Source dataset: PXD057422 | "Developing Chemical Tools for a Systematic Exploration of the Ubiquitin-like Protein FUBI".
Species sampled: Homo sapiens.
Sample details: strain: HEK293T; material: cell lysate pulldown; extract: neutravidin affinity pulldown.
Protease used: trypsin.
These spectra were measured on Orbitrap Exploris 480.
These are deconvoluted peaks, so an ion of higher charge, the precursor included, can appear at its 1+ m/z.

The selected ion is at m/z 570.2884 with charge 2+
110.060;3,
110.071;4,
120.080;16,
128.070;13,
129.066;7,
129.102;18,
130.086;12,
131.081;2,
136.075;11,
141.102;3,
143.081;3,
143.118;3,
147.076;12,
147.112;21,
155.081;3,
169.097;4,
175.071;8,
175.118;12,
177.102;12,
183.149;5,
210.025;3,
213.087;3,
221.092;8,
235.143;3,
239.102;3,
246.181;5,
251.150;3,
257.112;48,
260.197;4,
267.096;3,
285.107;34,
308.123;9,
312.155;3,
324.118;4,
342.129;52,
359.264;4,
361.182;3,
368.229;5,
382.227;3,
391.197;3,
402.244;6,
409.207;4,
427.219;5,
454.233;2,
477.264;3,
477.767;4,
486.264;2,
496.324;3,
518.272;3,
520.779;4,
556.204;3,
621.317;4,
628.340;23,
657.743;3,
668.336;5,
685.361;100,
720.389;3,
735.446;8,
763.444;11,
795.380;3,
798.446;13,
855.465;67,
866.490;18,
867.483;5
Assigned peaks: y6 at 685.361 | y8 at 855.465 | b3 at 342.129 | a2 at 257.112 | b2 at 285.107 | y5 at 628.340 | a1 at 128.070 | y7 at 798.446 | y1 at 175.118 | y3 at 402.244 | y6-NH3 at 668.336 | b3-H2O at 324.118 | b2-H2O at 267.096 | int(GP) at 155.081
Candidate: [Delta:H(2)C(2)]-EEGIGPENLR, strong, 85%
Precursor mass error: +0.3 ppm; Bond coverage: 6 of 9; Source protein: Acetyl-CoA carboxylase 1 (ACACA, Q13085); Residues: 1789-1798; Organism: Homo sapiens